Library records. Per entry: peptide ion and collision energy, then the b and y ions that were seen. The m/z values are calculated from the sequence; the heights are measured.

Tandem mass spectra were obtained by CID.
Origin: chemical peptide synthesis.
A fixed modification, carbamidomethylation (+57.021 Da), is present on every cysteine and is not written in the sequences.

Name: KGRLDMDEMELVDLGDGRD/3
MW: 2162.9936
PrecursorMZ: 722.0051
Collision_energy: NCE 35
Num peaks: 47
228.158 1 b4(2+)
260.112 3 y5(2+)
290.146 3 y2
342.225 4 b3
347.167 19 y3
351.192 1 b6(2+)
374.167 2 y7(2+)
408.705 9 b7(2+)
423.701 2 y8(2+)
455.309 3 b4
462.194 13 y4
473.227 5 b8(2+)
480.243 3 y9(2+)
519.216 57 y5
538.747 9 b9(2+)
570.336 8 b5
603.268 38 b10(2+)
610.285 6 y11(2+)
632.300 38 y6
659.810 61 b11(2+)
674.806 4 y12(2+)
709.344 100 b12(2+)
732.320 2 y13(2+)
747.327 71 y7
766.858 76 b13(2+)
797.840 1 y14(2+)
816.403 7 b7
823.400 77 b14(2+)
846.395 42 y8
851.911 11 b15(2+)
855.353 4 y15(2+)
909.424 37 b16(2+)
937.935 7 b17(2+)
945.446 8 b8
959.479 53 y9
989.946 1 y17(2+)
1015.985 10 b18(2+)
1018.457 26 y18(2+)
1076.486 4 b9
1088.522 8 y10
1205.529 4 b10
1219.562 1 y11
1318.613 2 b11
1348.605 2 y12
1417.681 1 b12
1532.708 1 b13
1594.672 1 y14

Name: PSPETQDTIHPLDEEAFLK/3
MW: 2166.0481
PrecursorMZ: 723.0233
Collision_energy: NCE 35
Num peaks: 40
260.197 1 y2
282.145 1 b3
304.176 1 y5(2+)
411.187 1 b4
426.211 1 y7(2+)
478.302 1 y4
512.235 1 b5
531.279 8 y9(2+)
553.759 4 b10(2+)
599.809 6 y10(2+)
602.286 1 b11(2+)
607.345 2 y5
640.294 3 b6
658.828 3 b12(2+)
706.875 15 y12(2+)
716.341 2 b13(2+)
736.388 2 y6
755.321 3 b7
764.388 2 y13(2+)
780.862 2 b14(2+)
828.417 4 y14(2+)
845.384 2 b15(2+)
851.415 3 y7
856.368 2 b8
878.941 17 y15(2+)
943.463 3 y16(2+)
954.437 2 b17(2+)
964.499 1 y8
969.452 1 b9
991.989 100 y17(2+)
1010.979 2 b18(2+)
1035.505 11 y18(2+)
1061.551 14 y9
1106.511 2 b10
1198.610 4 y10
1311.694 1 y11
1316.648 1 b12
1412.742 1 y12
1527.769 1 y13
1560.718 1 b14

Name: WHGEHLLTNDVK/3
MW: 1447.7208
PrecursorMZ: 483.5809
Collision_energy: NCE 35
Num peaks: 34
147.113 2 y1
181.108 1 y3(2+)
238.129 1 y4(2+)
246.181 33 y2
324.138 19 b5(2+)
324.146 19 b2
345.195 1 y6(2+)
361.208 1 y3
380.680 10 b6(2+)
381.167 5 b3
401.737 2 y7(2+)
437.222 9 b7(2+)
470.267 3 y8(2+)
475.251 4 y4
487.746 1 b8(2+)
510.210 1 b4
534.788 1 y9(2+)
544.767 2 b9(2+)
563.299 27 y10(2+)
576.299 16 y5
602.281 100 b10(2+)
631.828 21 y11(2+)
647.268 9 b5
651.815 7 b11(2+)
689.383 17 y6
760.353 3 b6
802.467 3 y7
873.437 3 b7
939.526 1 y8
974.484 1 b8
1068.568 1 y9
1088.527 1 b9
1125.590 1 y10
1203.554 1 b10

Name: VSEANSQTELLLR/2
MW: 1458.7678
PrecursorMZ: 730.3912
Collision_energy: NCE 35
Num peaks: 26
288.203 48 y2
316.150 6 b3
387.187 17 b4
401.287 57 y3
480.280 1 y8(2+)
501.230 19 b5
514.371 52 y4
537.301 2 y9(2+)
572.820 4 y10(2+)
588.262 6 b6
637.341 29 y11(2+)
643.414 37 y5
680.857 31 y12(2+)
716.321 13 b7
744.461 88 y6
817.369 5 b8
872.520 50 y7
946.411 10 b9
959.552 100 y8
1059.495 18 b10
1073.595 99 y9
1144.632 48 y10
1172.579 23 b11
1273.675 10 y11
1285.663 23 b12
1360.707 2 y12

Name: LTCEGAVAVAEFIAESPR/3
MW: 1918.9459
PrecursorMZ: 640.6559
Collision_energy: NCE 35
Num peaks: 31
215.139 8 b2
272.172 59 y2
336.687 7 y6(2+)
359.204 100 y3
375.170 2 b3
410.222 6 y7(2+)
488.246 85 y4
504.212 19 b4
510.261 21 y9(2+)
559.283 91 y5
561.234 18 b5
595.314 16 y11(2+)
632.271 72 b6
672.367 35 y6
680.367 3 y13(2+)
708.878 10 y14(2+)
731.339 58 b7
773.399 6 y15(2+)
802.376 23 b8
819.436 20 y7
853.414 30 y16(2+)
901.445 53 b9
948.479 11 y8
972.482 13 b10
1019.516 10 y9
1101.525 20 b11
1118.584 1 y10
1189.621 2 y11
1248.593 28 b12
1361.677 7 b13
1432.714 2 b14

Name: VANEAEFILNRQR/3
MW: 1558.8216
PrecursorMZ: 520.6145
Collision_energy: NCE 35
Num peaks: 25
171.113 4 b2
175.119 1 y1
230.143 1 y3(2+)
285.156 1 b3
287.164 1 y4(2+)
303.178 1 y2
343.706 1 y5(2+)
400.248 1 y6(2+)
414.198 2 b4
459.279 1 y3
473.783 2 y7(2+)
485.235 1 b5
538.304 5 y8(2+)
573.823 8 y9(2+)
614.278 1 b6
629.333 1 b11(2+)
638.344 11 y10(2+)
693.362 1 b12(2+)
695.365 100 y11(2+)
730.884 29 y12(2+)
761.346 1 b7
799.490 1 y6
874.430 1 b8
946.558 1 y7
987.515 1 b9

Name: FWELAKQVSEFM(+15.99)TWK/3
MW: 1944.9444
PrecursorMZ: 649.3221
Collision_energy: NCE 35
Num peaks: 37
291.141 1 y4(2+)
333.192 3 y2
334.155 21 b2
364.675 3 y5(2+)
388.211 1 b6(2+)
429.197 2 y6(2+)
434.240 5 y3
452.240 5 b7(2+)
463.198 10 b3
472.713 11 y7(2+)
501.774 6 b8(2+)
522.247 3 y8(2+)
545.290 7 b9(2+)
576.282 7 b4
581.275 11 y4
586.276 8 y9(2+)
609.811 5 b10(2+)
683.346 3 b11(2+)
685.842 16 y11(2+)
728.344 19 y5
742.384 24 y12(2+)
756.863 3 b12(2+)
775.414 8 b6
806.906 100 y13(2+)
807.387 100 b13(2+)
857.386 17 y6
899.945 9 y14(2+)
900.427 9 b14(2+)
903.472 8 b7
944.418 27 y7
1002.541 6 b8
1043.487 2 y8
1089.573 1 b9
1171.545 1 y9
1218.615 2 b10
1365.684 1 b11
1512.719 1 b12

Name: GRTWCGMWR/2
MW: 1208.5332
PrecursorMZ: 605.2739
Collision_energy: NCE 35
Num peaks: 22
175.119 13 y1
214.130 12 b2
251.132 2 b4(2+)
275.134 1 y4(2+)
315.178 7 b3
331.147 1 b5(2+)
355.149 2 y5(2+)
361.198 20 y2
425.178 4 b7(2+)
448.189 8 y6(2+)
492.239 17 y3
501.257 15 b4
518.218 19 b8(2+)
549.260 100 y4
576.763 32 y8(2+)
661.287 15 b5
709.291 71 y5
718.309 16 b6
849.349 86 b7
895.370 52 y6
996.418 81 y7
1035.429 58 b8

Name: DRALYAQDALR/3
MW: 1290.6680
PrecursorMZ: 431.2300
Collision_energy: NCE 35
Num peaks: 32
144.605 1 y2(2+)
172.090 1 b3(2+)
175.119 5 y1
180.124 1 y3(2+)
228.632 2 b4(2+)
237.637 2 y4(2+)
272.135 1 b2
288.203 13 y2
301.666 32 y5(2+)
310.164 8 b5(2+)
337.185 25 y6(2+)
343.172 5 b3
345.682 56 b6(2+)
359.240 26 y3
409.711 63 b7(2+)
418.717 20 y7(2+)
456.257 30 b4
467.225 26 b8(2+)
474.267 100 y4
475.259 24 y8(2+)
502.743 15 b9(2+)
510.777 1 y9(2+)
559.285 8 b10(2+)
588.828 1 y10(2+)
602.326 41 y5
619.320 37 b5
673.363 6 y6
690.357 25 b6
818.416 2 b7
836.426 1 y7
933.442 1 b8
1004.480 1 b9

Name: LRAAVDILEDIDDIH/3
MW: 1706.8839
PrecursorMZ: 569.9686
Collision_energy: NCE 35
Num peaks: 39
171.118 1 b3(2+)
256.171 1 b5(2+)
269.161 7 y2
270.192 2 b2
306.653 3 y5(2+)
313.685 1 b6(2+)
341.230 1 b3
364.167 2 y6(2+)
370.227 23 b7(2+)
384.188 17 y3
412.267 1 b4
426.769 76 b8(2+)
428.688 18 y7(2+)
485.230 33 y8(2+)
491.290 100 b9(2+)
499.215 83 y4
511.335 5 b5
541.772 7 y9(2+)
548.803 54 b10(2+)
599.285 1 y10(2+)
605.346 42 b11(2+)
612.299 34 y5
626.362 14 b6
648.820 1 y11(2+)
662.859 21 b12(2+)
684.338 2 y12(2+)
720.372 15 b13(2+)
727.326 91 y6
739.446 66 b7
776.914 19 b14(2+)
852.530 29 b8
856.368 77 y7
969.452 8 y8
981.573 3 b9
1082.536 1 y9
1096.600 7 b10
1197.563 1 y10
1209.684 1 b11
1439.738 1 b13

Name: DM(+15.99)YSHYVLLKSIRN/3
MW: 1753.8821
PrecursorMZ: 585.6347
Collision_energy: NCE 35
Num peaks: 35
245.143 1 y4(2+)
263.070 9 b2
289.162 1 y2
309.190 3 y5(2+)
325.616 1 b5(2+)
365.732 4 y6(2+)
402.246 3 y3
407.147 2 b6(2+)
422.274 8 y7(2+)
426.133 3 b3
456.681 4 b7(2+)
489.278 37 y4
513.165 7 b4
513.224 7 b8(2+)
553.340 26 y9(2+)
569.766 9 b9(2+)
617.373 18 y5
621.870 20 y10(2+)
633.813 3 b10(2+)
650.224 5 b5
665.385 21 y11(2+)
677.329 3 b11(2+)
730.457 9 y6
733.871 17 b12(2+)
746.917 100 y12(2+)
811.922 7 b13(2+)
813.287 6 b6
820.435 2 y13(2+)
843.541 4 y7
912.356 6 b7
942.609 3 y8
1025.440 11 b8
1105.673 1 y9
1138.524 8 b9
1266.619 1 b10

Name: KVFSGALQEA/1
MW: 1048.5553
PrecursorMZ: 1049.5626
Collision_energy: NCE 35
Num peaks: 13
347.156 3 y3
375.239 1 b3
460.240 1 y4
462.271 2 b4
519.293 3 b5
588.299 3 y6
590.330 17 b6
675.331 17 y7
703.414 51 b7
822.399 11 y8
831.472 69 b8
921.468 4 y9
960.515 100 b9

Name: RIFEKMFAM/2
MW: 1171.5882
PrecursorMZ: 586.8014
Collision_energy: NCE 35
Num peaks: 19
221.095 15 y2
270.192 12 b2
314.153 2 y5(2+)
337.703 3 b5(2+)
368.164 14 y3
403.223 14 b6(2+)
417.261 36 b3
452.209 20 y7(2+)
476.757 64 b7(2+)
512.276 82 b8(2+)
546.303 100 b4
627.299 17 y5
674.398 84 b5
756.342 15 y6
805.439 82 b6
903.410 20 y7
952.507 34 b7
1016.494 4 y8
1023.544 8 b8

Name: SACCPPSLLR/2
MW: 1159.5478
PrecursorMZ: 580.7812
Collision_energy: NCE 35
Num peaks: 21
175.119 2 y1
288.203 2 y2
293.190 1 y5(2+)
319.107 8 b3
341.716 1 y6(2+)
401.287 3 y3
421.731 2 y7(2+)
479.138 21 b4
488.319 1 y4
501.747 100 y8(2+)
537.265 3 y9(2+)
576.190 1 b5
585.372 4 y5
673.243 1 b6
682.425 82 y6
760.275 2 b7
842.455 35 y7
873.359 3 b8
986.443 4 b9
1002.486 4 y8
1073.523 1 y9